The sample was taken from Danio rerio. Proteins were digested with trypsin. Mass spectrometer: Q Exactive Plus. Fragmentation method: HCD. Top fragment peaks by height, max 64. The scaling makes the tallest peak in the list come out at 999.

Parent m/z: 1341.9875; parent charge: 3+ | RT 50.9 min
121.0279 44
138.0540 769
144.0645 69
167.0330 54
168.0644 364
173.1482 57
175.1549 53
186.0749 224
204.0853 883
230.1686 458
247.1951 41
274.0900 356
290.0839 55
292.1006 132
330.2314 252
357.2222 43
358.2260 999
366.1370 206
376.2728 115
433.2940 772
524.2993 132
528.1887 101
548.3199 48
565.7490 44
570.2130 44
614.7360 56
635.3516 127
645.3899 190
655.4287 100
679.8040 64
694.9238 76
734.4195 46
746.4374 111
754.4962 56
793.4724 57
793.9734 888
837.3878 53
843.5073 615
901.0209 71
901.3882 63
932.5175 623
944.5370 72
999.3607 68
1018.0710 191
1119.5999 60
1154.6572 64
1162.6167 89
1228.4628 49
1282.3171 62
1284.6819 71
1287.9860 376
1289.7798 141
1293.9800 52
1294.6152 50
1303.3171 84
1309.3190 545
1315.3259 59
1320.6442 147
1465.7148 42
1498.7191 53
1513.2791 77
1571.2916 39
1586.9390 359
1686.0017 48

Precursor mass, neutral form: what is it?
The calculation (m/z − 1.00728) × 3 returns 4022.941 Da.

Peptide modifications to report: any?
Yes, the following: a TMT 6/10/11-plex tag on the N-terminus, phosphorylation on S3, oxidation on M4, a TMT 6/10/11-plex tag on K24 and a TMT 6/10/11-plex tag on K31.

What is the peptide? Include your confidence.
[TMT6plex]-QPS[Phospho]M[Oxidation]DDSAALDMLSSDFSDVPTVK[TMT6plex]PTVSDGK[TMT6plex] (very strong, 99%)

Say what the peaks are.
* 230.1686 = intact tag
* 330.2314 = a1
* 358.2260 = b1
* 376.2728 = y1
* 433.2940 = y2
* 524.2993 = b3-H3PO4
* 548.3199 = y3
* 635.3516 = y4
* 645.3899 = y8^2
* 655.4287 = PTVK[TMT6plex] internal
* 694.9238 = y9^2
* 734.4195 = y5
* 793.9734 = y11^2
* 843.5073 = y12^2
* 901.0209 = y13^2
* 901.3882 = b6-H3PO4
* 932.5175 = y7
* 944.5370 = y14^2
* 999.3607 = b6
* 1018.0710 = y15^2
* 1162.6167 = y18^2
* 1228.4628 = b9
* 1284.6819 = y20^2
* 1289.7798 = y8
* 1309.3190 = precursor-H3PO4^3
* 1320.6442 = precursor-CH4SO^3
* 1513.2791 = y25^2
* 1586.9390 = y11
* 1686.0017 = y12

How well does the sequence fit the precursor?
theoretical_mz=1341.9856; error=+1.4 ppm.

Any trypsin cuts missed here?
No missed cleavages.